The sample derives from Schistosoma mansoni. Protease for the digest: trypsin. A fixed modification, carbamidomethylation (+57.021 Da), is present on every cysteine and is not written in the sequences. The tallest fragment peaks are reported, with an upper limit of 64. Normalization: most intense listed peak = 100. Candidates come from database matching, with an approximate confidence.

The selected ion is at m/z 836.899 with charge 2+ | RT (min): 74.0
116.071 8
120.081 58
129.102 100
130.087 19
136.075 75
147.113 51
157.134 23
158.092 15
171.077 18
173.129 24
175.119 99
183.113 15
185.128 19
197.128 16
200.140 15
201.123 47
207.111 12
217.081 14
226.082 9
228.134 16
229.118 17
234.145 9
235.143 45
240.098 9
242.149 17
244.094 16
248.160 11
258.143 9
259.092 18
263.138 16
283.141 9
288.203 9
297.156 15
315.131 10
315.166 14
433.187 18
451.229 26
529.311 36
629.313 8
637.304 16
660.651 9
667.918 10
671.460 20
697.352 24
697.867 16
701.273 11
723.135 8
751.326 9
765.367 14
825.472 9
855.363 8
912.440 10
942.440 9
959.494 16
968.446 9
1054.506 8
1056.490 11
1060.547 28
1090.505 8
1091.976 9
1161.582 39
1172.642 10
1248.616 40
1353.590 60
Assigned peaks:
129.102  y_1-18
136.075  imm Y
147.113  y_1
235.143  a_2
130.087  y_1-17
263.138  b_2
248.160  y_2
968.446  y_8
855.363  y_7
Interpretation: YVAENKLDDMM[+15.9949]VTK, toss-up, 55%; or YVAENKLDDM[+15.9949]MVTK, long shot, 35%
Positional isomers that this scan does not fully resolve.
Protein: Sm 20.8 (Sm 20.8, P91804)
Residues: 27-40
Taxon: Schistosoma mansoni